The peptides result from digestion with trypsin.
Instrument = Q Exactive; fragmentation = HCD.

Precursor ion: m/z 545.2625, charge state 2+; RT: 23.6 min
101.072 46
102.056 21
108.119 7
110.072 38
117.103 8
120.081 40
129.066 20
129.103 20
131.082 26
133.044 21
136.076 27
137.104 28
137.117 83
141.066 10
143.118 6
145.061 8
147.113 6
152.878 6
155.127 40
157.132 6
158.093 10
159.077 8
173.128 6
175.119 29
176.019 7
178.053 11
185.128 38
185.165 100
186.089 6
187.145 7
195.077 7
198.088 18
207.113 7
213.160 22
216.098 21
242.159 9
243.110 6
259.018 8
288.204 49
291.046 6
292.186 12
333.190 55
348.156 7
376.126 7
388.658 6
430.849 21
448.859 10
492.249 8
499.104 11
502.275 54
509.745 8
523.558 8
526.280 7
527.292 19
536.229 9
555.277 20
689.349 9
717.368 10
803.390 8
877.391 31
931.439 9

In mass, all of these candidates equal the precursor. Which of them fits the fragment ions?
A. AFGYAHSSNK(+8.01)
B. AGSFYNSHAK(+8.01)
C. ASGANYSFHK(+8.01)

The answer is ASGANYSFHK(+8.01), option C.

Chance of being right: 0.90
Fragment matches:
- 110.072: H immonium
- 120.081: F immonium
- 131.082: a2
- 136.076: Y immonium
- 137.117: y1-H2O
- 141.066: b2-H2O
- 155.127: y1
- 159.077: b2
- 198.088: b3-H2O
- 216.098: b3
- 243.110: int. GAN
- 292.186: y2
- 509.745: y9^2
- 526.280: y4
- 689.349: y5
- 803.390: y6
- 931.439: y8